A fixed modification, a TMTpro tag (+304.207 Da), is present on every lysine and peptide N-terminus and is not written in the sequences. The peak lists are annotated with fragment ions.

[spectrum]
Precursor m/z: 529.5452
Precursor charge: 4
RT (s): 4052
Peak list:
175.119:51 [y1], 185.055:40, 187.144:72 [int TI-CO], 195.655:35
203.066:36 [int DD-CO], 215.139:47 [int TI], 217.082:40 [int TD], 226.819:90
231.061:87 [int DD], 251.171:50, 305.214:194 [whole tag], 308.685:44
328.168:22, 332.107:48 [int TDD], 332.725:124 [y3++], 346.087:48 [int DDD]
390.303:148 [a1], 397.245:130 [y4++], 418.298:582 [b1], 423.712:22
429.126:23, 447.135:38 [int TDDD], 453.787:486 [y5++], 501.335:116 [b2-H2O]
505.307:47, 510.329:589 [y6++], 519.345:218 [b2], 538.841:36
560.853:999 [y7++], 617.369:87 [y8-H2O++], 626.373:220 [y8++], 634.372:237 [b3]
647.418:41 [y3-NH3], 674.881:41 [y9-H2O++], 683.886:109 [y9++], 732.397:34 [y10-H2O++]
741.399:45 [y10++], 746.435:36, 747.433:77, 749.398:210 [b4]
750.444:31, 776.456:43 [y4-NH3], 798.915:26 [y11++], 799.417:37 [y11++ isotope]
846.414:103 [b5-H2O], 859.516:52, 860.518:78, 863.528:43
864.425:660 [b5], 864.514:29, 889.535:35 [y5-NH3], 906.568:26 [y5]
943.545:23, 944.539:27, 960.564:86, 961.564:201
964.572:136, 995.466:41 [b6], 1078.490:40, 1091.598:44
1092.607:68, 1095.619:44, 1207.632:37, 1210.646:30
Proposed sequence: LTDDDMTIIEGKR (very strong, 99%)
Chemical formula: C78[13C]14H157N19[15N]4O30S | Monoisotopic mass: 2114.1539 Da | Precursor mass error: -1.0 ppm | Share of listed intensity explained: 80% | Cleavages seen: 11 of 12 | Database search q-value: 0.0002 | Neutral mass: 2114.152 Da | Residues whose order the peaks leave open: G11-K12

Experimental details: Digestion protease: trypsin. MS instrument: Orbitrap Fusion Lumos.